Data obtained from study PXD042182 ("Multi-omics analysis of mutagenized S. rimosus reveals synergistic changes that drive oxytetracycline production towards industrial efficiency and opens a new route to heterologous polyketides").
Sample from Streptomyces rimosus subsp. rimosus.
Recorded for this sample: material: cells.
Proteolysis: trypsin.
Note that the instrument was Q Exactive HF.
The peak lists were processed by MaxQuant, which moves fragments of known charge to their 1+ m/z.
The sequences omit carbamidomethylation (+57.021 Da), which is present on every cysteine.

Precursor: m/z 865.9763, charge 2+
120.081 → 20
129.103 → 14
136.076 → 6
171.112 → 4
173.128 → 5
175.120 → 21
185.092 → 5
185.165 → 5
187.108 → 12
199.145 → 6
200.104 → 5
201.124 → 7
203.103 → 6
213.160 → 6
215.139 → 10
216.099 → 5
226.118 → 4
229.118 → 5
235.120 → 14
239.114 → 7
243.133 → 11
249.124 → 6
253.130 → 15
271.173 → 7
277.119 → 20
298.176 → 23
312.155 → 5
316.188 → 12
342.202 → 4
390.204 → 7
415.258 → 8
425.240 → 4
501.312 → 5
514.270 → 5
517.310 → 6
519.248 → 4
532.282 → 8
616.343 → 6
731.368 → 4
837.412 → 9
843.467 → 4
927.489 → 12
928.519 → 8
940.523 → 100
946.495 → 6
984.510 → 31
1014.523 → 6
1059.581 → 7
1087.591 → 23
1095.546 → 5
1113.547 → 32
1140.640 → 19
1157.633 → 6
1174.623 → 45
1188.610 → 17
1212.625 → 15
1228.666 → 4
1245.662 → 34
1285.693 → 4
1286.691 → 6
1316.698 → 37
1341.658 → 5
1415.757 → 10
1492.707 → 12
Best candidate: TTIVAASFPGGVVLAGDR
Certainty: 99%
Mods: none; Molecular formula: C77H127N21O24; Theoretical neutral mass: 1729.9363 Da; Error: +1.0 ppm; Bonds covered: 9 of 17; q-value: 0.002; Taxon: Streptomyces rimosus; Precursor neutral mass: 1729.938 Da; Specificity: one end was not made by the enzyme; Residues the ladder does not order: G10-D17
Peak labels: y1 175.12; y9 843.47; y10 940.52; y11 1087.59; y12 1174.62; y13 1245.66; y14 1316.70; y15 1415.76; b2 203.10; b3 316.19; b4 415.26; b2-18 185.09; b3-18 298.18; b10-18 927.49; b11-18 984.51; int(VA) 171.11; int(IV-28) 185.17; int(VV) 199.15; int(IV) 213.16; int(TI) 215.14; Imm-F 120.08